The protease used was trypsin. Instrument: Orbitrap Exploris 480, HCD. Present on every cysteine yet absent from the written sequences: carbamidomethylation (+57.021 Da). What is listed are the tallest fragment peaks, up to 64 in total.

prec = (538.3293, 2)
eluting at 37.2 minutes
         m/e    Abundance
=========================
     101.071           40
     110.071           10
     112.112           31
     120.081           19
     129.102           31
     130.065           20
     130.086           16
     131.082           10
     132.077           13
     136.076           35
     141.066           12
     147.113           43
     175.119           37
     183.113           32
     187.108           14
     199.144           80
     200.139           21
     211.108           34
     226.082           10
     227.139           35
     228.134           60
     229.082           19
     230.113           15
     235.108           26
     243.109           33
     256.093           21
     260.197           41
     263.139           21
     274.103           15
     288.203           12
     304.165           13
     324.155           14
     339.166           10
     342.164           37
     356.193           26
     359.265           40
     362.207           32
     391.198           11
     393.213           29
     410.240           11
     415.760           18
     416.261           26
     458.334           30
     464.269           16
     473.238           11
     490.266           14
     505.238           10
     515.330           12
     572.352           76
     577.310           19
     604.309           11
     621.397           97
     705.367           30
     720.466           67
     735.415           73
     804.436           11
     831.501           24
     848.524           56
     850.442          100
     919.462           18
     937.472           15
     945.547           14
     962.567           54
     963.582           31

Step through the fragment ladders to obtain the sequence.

At charge 2+, a precursor m/z of 538.3293 gives a neutral mass of 1074.644 Da.

y series, read from the C-terminus, beginning at water plus a proton (19.018):
y1 147.113: +128.095 = K
y2 260.197: +113.084 = L/I
y3 359.265: +99.068 = V
y4 458.334: +99.069 = V
y5 621.397: +163.063 = Y
y6 720.466: +99.069 = V
y7 848.524: +128.058 = Q
y8 962.567: +114.043 = N
From the final y ion to the full peptide (MH+): 113.08 = L/I

b series read N-terminus first; origin at a proton (1.007):
b2 228.134: +227.127 = a gap that could be A + R, or L/I + N, or Q + V
b3 356.193: +128.059 = Q

The spectrum matches INQVYVVLK, whose calculated mass is 1074.644 Da. The mass differences alone cannot distinguish L from I.

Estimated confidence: 0.99
Peak identities: 101.071 imm. Q, 129.102 y(1)-H2O, 130.086 y(1)-NH3, 136.076 imm. Y, 147.113 y(1), 200.139 a(2), 211.108 b(2)-NH3, 228.134 b(2), 260.197 y(2), 339.166 b(3)-NH3, 356.193 b(3), 359.265 y(3), 362.207 VYV internal, 391.198 QVY internal, 458.334 y(4), 490.266 QVYV internal, 505.238 NQVY internal, 621.397 y(5), 720.466 y(6), 831.501 y(7)-NH3, 848.524 y(7), 945.547 y(8)-NH3, 962.567 y(8)